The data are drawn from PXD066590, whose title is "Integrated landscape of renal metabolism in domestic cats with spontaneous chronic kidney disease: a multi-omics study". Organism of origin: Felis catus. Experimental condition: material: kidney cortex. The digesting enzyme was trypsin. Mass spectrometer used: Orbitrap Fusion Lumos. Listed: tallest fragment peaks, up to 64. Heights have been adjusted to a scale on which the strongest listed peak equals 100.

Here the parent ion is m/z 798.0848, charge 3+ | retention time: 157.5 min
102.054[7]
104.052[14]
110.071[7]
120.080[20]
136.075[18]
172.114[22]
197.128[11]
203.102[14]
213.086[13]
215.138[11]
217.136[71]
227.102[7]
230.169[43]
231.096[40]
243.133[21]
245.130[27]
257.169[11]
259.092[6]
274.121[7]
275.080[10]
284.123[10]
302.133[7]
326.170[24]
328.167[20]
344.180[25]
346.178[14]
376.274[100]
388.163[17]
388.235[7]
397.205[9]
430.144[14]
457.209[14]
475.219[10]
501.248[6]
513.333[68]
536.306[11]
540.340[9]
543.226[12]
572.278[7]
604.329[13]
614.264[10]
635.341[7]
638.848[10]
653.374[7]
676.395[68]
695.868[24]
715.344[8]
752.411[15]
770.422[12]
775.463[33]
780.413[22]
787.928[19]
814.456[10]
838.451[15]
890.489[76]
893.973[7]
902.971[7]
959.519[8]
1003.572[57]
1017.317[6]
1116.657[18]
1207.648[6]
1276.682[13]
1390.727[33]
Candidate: MLTELETAINC(+57.02)LIDVYHK(+229.16), probability 0.99
Modifications: carbamidomethylation on C11 and a TMT 6/10/11-plex tag on K18
Chemical formula: C103[13C]4H175N24[15N]O32S2
Share of listed intensity explained: 83%
Bond coverage: 16 of 17
Observed mass: 2391.233 Da
Ions assigned:
- 102.054: immonium E
- 104.052: immonium M
- 110.071: immonium H
- 136.075: immonium Y
- 197.128: internal LT-H2O
- 203.102: internal TE-CO
- 213.086: internal TE-H2O
- 215.138: internal LT
- 217.136: a2
- 230.169: tag ion
- 231.096: internal TE
- 243.133: internal EL
- 245.130: b2
- 257.169: y2²⁺
- 274.121: internal C(+57.02)L
- 275.080: internal NC(+57.02)
- 284.123: internal ETA-H2O
- 302.133: internal ETA
- 326.170: internal LTE-H2O
- 328.167: b3-H2O
- 344.180: internal LTE
- 346.178: b3
- 376.274: y1
- 388.163: internal INC(+57.02)
- 388.235: y4²⁺
- 457.209: b4-H2O
- 475.219: b4
- 501.248: internal INC(+57.02)L
- 513.333: y2
- 638.848: y8²⁺
- 676.395: y3
- 695.868: y9²⁺
- 752.411: y10²⁺
- 775.463: y4
- 787.928: y11²⁺
- 838.451: y12²⁺
- 890.489: y5
- 893.973: y13-H2O²⁺
- 902.971: y13²⁺
- 959.519: y14²⁺
- 1003.572: y6
- 1116.657: y7
- 1276.682: y8
- 1390.727: y9